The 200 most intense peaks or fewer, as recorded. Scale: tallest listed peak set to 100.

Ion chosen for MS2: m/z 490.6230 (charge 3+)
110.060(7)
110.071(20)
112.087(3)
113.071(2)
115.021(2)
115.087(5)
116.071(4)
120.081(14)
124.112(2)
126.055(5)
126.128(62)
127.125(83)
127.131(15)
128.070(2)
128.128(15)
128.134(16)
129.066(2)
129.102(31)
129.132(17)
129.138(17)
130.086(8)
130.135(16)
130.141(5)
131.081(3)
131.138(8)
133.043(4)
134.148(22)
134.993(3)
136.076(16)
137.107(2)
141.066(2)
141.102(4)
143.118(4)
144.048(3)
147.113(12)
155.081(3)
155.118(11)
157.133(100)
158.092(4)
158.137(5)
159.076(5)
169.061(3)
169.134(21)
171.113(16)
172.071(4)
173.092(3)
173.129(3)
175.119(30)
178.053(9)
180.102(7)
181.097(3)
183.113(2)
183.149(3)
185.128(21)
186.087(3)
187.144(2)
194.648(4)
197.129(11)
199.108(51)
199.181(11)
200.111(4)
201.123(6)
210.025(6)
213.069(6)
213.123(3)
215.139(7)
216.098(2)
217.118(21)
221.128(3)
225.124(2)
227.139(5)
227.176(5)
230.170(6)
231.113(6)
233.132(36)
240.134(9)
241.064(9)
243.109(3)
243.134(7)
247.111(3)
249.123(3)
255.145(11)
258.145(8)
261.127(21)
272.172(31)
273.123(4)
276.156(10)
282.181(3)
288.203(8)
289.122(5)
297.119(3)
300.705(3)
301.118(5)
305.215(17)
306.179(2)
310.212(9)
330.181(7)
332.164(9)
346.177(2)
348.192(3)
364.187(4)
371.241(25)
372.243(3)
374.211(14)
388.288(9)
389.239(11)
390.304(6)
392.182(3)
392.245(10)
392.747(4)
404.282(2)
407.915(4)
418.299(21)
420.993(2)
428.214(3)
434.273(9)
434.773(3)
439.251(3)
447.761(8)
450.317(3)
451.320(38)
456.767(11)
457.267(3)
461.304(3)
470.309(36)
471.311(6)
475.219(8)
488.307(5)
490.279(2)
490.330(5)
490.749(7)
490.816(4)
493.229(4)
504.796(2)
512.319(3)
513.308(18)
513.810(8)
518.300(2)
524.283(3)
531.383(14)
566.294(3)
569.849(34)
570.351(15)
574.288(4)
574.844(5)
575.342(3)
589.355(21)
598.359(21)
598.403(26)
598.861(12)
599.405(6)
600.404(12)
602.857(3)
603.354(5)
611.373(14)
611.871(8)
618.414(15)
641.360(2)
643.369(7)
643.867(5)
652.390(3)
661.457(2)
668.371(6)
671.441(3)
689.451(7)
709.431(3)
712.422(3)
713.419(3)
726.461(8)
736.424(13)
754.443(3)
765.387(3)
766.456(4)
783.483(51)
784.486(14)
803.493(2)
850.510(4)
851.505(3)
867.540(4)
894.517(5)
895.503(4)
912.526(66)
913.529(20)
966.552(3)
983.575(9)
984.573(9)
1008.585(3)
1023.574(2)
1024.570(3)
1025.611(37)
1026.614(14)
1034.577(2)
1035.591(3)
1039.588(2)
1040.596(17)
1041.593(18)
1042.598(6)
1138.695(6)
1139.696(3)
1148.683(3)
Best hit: AIM(ox)LLEGQKVVPR (confidence 0.99)
Modified residues: oxidation on M3; Molecular formula: C65H116N18O18S; Precursor mass error: +2.4 ppm; Matched intensity: 36%; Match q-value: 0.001; From protein: Epimerase family protein SDR39U1 (Sdr39u1, Q5M8N4); Position in protein: 258-270; Protein's organism: Mus musculus; Residues the ladder does not order: A1-I2
Marked peaks:
immonium R-NH3: 112.09
a2: 157.13
y1-NH3: 158.09
a2 iso1: 158.14
y1: 175.12
b2: 185.13
y2-NH3: 255.15
y2: 272.17
b3: 332.16
y3: 371.24
y3 iso1: 372.24
int IM(ox)L: 374.21
y7^2: 392.25
y7^2 iso1: 392.75
int LEGQ: 428.21
y8-H2O^2: 447.76
y8^2: 456.77
y8^2 iso1: 457.27
y4: 470.31
y4 iso1: 471.31
y9-NH3^2: 504.80
y9^2: 513.31
y9^2 iso1: 513.81
y10^2: 569.85
y10^2 iso1: 570.35
y5: 598.40
y5 iso1: 599.41
y11-CH4SO^2: 611.37
y11-CH4SO^2 iso1: 611.87
y11^2: 643.37
y11^2 iso1: 643.87
y6-NH3: 709.43
y6: 726.46
y7-NH3: 766.46
y7: 783.48
y7 iso1: 784.49
y8-H2O: 894.52
y8-NH3: 895.50
y8: 912.53
y8 iso1: 913.53
y9-NH3: 1008.59
y9: 1025.61
y9 iso1: 1026.61
y10: 1138.70
y10 iso1: 1139.70

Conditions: The study covers Acyrthosiphon pisum and Mus musculus. The sample: material: tissue membrane protein fraction (pooled TMT mix of six tissues); tmt channels: kidney, heart, brain, liver, brown adipose tissue, white adipose tissue (2 replicates each), tissue mixture; extract: SDC-ACE enriched de-palmitoylated peptides; method: TMTpro labelling, high pH RP fractionation, Orbitrap Exploris 480, HCD; fraction: high pH fraction 02. Digestion: trypsin. Ions fragmented via HCD.